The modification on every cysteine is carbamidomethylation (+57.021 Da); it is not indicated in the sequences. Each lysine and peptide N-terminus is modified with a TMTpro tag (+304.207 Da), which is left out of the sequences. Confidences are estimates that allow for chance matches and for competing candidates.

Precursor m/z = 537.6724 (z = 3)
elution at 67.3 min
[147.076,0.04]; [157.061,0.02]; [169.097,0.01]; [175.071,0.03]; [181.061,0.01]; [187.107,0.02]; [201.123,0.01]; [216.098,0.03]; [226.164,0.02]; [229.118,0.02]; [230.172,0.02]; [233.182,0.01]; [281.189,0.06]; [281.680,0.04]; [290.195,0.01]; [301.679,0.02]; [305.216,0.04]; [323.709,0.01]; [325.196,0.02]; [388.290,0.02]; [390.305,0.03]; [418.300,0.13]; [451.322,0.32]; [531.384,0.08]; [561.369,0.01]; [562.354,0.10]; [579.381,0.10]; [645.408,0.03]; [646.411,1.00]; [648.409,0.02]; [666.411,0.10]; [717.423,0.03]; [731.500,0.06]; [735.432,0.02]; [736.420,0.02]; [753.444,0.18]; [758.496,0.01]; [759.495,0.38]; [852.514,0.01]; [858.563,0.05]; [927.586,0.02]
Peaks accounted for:
y1 +K: 451.322
y1(2+): 226.164
y2 +Q: 579.381
y2(2+): 290.195
y3 +S: 666.411
y4 +S: 753.444
y5 +V: 852.514
b1 +L: 418.300
b2 +I: 531.384
b3 +D: 646.411
b4 +I: 759.495
b5 +V: 858.563
y2-H2O: 561.369
y2-NH3: 562.354
y2-NH3(2+): 281.680
y3-NH3(2+): 325.196
y4-H2O: 735.432
y4-NH3: 736.420
b6-H2O: 927.586
a1: 390.305
a4: 731.500
int(SS-CO): 147.076
int(SS-H2O): 157.061
int(VS-H2O): 169.097
int(SS): 175.071
int(VS): 187.107
int(ID-CO): 201.123
int(SQ): 216.098
int(ID): 229.118
tag ion: 305.216
Matches: {"LIDIVSSQK": "99%"}
Precursor error: +3.3 ppm; Explained intensity: 92%; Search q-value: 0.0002; Protein: Serine/threonine-protein kinase Chk1 (CHEK1, O14757); Position in protein: 462-470; Organism: Homo sapiens; Order not fixed by the main ion series: none

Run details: Material from Homo sapiens was analysed. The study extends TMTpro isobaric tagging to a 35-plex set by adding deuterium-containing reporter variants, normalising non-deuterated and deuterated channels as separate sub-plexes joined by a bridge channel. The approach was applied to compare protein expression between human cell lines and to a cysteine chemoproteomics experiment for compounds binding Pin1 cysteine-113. The sample: material: cells. Proteolytic enzyme: trypsin. Note that fragmentation was by HCD.